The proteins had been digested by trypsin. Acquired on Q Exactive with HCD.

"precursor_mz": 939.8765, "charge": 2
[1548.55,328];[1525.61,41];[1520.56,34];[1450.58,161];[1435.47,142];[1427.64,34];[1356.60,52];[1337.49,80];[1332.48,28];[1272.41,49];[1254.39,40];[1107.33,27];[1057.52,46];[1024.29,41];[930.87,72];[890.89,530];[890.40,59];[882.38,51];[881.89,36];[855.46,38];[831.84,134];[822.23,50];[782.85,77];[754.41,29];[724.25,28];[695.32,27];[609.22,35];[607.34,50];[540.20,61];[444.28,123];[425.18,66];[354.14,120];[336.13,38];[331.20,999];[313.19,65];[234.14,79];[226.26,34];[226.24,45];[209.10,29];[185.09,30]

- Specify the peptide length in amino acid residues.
  Peptide length = 16 residues.

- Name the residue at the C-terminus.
  Lysine, i.e. K.

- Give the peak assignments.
  234.14 [y2] | 331.20 [y3] | 444.28 [y4] | 607.34 [y5] | 754.41 [y6] | 855.46 [y7] | 1057.52 [y9] | 1525.61 [y13] | 831.84 [y14²⁺] | 354.14 [b3] | 425.18 [b4] | 540.20 [b5] | 822.23 [b7] | 1024.29 [b9] | 1272.41 [b11] | 1435.47 [b12] | 1548.55 [b13] | 313.19 [y3-H2O] | 1356.60 [y12-H3PO4] | 1427.64 [y13-H3PO4] | 782.85 [y14-H3PO4²⁺] | 336.13 [b3-H2O] | 609.22 [b6-H3PO4] | 724.25 [b7-H3PO4] | 1107.33 [b10-H2O] | 1254.39 [b11-H2O] | 1337.49 [b12-H3PO4] | 1450.58 [b13-H3PO4] | 1520.56 [a13] | 890.89 [parent-H3PO4²⁺] | 930.87 [parent-H2O²⁺] | 185.09 [int. PS] | 209.10 [int. HA]

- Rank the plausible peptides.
  SEHADS[Phospho]DSDTFYIPSK
Reliability: 0.99
Not ruled out: none

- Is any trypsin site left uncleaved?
  Missed cleavages: none.

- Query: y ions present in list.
  y2, y3, y4, y5, y6, y7, y9, y13 and y14.